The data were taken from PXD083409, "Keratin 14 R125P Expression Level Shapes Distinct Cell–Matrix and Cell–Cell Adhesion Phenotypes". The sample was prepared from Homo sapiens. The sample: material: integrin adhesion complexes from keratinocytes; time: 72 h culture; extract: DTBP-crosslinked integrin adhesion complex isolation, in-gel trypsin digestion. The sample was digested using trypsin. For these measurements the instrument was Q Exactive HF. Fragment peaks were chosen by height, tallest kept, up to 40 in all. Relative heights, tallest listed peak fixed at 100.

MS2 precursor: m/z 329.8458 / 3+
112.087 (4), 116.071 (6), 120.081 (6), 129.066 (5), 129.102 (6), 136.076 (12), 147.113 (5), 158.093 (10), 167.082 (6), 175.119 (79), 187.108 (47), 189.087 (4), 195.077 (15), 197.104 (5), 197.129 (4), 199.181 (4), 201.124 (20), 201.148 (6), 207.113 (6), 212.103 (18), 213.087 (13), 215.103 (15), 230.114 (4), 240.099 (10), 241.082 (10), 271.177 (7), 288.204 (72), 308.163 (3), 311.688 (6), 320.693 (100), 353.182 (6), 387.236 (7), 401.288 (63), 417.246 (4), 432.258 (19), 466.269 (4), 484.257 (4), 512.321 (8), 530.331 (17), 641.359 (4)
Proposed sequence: unassigned